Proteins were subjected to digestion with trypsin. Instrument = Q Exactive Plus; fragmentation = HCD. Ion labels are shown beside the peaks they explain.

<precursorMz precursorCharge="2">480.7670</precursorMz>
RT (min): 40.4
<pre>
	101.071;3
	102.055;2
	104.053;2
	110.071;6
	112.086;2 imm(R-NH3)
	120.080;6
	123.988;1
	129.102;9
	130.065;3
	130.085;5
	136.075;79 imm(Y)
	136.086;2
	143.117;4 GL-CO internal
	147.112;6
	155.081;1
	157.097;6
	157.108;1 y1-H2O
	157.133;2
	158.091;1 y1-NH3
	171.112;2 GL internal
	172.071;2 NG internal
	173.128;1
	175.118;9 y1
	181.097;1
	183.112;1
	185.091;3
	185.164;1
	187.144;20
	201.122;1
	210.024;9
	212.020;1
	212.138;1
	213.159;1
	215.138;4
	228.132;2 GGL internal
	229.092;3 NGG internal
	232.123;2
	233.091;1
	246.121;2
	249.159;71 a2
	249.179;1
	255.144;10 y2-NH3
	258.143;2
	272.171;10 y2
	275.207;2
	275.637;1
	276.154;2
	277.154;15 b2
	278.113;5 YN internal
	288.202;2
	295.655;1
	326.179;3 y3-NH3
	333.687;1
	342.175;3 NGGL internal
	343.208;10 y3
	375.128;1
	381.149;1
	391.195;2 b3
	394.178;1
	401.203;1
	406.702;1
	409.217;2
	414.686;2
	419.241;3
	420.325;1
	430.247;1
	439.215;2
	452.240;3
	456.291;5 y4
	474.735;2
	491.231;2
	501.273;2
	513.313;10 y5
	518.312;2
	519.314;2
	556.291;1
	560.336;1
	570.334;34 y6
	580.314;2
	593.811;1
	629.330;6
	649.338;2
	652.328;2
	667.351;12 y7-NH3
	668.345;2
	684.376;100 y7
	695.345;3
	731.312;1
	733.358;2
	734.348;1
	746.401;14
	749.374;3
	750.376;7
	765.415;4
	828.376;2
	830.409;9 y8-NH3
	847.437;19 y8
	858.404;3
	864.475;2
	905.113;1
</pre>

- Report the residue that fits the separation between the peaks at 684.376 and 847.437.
  The gap is 163.061, which matches tyrosine (Y), residue mass 163.063.

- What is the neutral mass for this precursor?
  959.519 Da, found by subtracting 1.00728 from the m/z and multiplying the difference by 2.

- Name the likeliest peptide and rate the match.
  LYNGGLAPR, 99%

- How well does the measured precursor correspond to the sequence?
  From the calculated m/z, 480.7667, an error of +0.6 ppm follows.